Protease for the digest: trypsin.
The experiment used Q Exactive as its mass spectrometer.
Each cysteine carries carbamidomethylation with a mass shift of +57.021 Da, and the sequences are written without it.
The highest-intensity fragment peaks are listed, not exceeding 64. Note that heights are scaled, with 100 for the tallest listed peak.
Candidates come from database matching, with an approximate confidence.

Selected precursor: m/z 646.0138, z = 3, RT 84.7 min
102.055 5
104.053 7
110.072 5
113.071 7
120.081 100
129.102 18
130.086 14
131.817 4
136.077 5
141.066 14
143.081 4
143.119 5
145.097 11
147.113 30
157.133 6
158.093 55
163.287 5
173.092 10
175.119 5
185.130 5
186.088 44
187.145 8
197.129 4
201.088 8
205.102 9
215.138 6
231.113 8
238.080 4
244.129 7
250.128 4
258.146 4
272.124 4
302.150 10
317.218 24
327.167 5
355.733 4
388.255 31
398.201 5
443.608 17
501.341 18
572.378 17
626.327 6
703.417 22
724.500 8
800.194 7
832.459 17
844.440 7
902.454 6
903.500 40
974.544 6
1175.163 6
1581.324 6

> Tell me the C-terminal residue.
Lysine [K].

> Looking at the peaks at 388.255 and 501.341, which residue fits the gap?
The residue mass of leucine or isoleucine (L/I) is 113.084, which matches the gap of 113.086.

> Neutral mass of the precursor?
1935.020 Da, i.e. (m/z − 1.00728) × 3.

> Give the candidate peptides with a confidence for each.
NASGVTLAFTAAEMALAGIK
ID confidence: 0.99

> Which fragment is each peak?
imm(E) 102.055
imm(M) 104.053
imm(F) 120.081
y1-H2O 129.102
y1-NH3 130.086
int AA 143.081
int TA-CO 145.097
y1 147.113
int LA-CO 157.133
a2 158.093
int TA 173.092
int LA 185.130
b2 186.088
int TL-CO 187.145
int TL-H2O 197.129
int AE 201.088
int TL 215.138
int SGV 244.129
int GVT 258.146
int AAE 272.124
y3 317.218
y4 388.255
y5 501.341
y6 572.378
y7 703.417
y8 832.459
y9 903.500
y10 974.544

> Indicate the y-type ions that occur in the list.
y1, y3, y4, y5, y6, y7, y8, y9 and y10.